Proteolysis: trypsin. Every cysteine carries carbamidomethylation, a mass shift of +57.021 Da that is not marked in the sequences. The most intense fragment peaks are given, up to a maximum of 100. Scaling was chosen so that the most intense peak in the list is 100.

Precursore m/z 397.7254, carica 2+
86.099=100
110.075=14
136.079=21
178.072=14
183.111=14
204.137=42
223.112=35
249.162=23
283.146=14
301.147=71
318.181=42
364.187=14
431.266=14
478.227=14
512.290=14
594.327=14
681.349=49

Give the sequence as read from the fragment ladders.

For precursor m/z 397.7254 and charge 2+: neutral mass 793.436 Da.

With water plus a proton (19.018) as the starting point, the y ladder from the C-terminus reads:
y2 204.137: +185.119 = possibly G + K (order not shown)
y3 318.181: +114.044 = N
y4 431.266: +113.085 = L/I
y5 594.327: +163.061 = Y
y6 681.349: +87.022 = S
Gap from the last y ion to MH+: 113.09 = L/I

Combined: LSYLN[185.119]. These steps give only the mass of each gap. Read L as L or I.

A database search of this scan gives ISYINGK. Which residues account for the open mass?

GK accounts for the 185.119 gap (calc. 185.116).
Calculated mass 793.433 Da; observed 793.436 Da.

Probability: 0.99
Peak assignments: 204.137 -> y2 | 318.181 -> y3 | 431.266 -> y4 | 594.327 -> y5 | 681.349 -> y6 | 364.187 -> b3 | 301.147 -> y3-17 | 183.111 -> b2-18 | 86.099 -> immonium L/I | 136.079 -> immonium Y